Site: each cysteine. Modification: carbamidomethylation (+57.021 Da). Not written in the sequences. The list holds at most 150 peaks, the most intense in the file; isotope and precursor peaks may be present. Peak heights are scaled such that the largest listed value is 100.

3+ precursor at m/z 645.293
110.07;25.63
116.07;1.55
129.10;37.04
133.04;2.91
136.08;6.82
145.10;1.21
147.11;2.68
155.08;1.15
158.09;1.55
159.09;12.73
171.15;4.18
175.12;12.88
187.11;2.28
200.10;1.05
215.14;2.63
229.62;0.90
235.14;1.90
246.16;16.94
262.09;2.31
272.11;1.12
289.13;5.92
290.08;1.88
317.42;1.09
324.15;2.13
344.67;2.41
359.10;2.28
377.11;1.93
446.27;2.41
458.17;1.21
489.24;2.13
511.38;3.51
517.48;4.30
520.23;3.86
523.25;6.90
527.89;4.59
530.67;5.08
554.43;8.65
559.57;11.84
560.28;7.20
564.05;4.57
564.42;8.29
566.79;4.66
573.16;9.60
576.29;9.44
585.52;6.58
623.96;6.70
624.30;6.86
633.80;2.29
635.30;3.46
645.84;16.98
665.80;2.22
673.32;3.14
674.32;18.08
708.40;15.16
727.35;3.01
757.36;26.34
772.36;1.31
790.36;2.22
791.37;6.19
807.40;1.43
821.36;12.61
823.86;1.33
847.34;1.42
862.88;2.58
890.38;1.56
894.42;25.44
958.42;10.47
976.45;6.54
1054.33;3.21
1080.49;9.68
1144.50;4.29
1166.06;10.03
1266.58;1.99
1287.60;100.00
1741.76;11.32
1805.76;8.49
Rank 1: KCESVSVWHM(ox)NANEAR
Probability correct: 99%
Other contenders: none in contention
Modifications: oxidation on M10
Bonds covered: 11 of 15
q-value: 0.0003
From protein: Glycerol-3-phosphate dehydrogenase [NAD(+)], glycosomal (GPD, P90593)
Location: 30-45
Protein's organism: Trypanosoma brucei
Observed mass: 1932.857 Da
Assignments: 757.36 -> y7-64, 110.07 -> imm. H, 894.42 -> y8-64, 674.32 -> y6, 246.16 -> y2, 175.12 -> y1, 159.09 -> imm. W, 821.36 -> y7, 1741.76 -> b15-18, 958.42 -> y8, 1080.49 -> y9-64, 1805.76 -> y15, 560.28 -> y5, 624.30 -> precursor-64^3 iso1, 623.96 -> precursor-64^3, 976.45 -> b8, 289.13 -> b2, 1144.50 -> y9, 133.04 -> imm. C(cam), 633.80 -> y11-64^2, 359.10 -> int CES-18, 665.80 -> y11^2, 489.24 -> y4, 377.11 -> int CES, 158.09 -> y1-17, 772.36 -> b7-18, 272.11 -> b2-17

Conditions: The sample was taken from Trypanosoma brucei. The sample: material: cells; time: bloodstream form. Proteolytic enzyme: trypsin. Spectrometer: Q Exactive. Charge deconvolution was applied to those fragments whose charge was readable.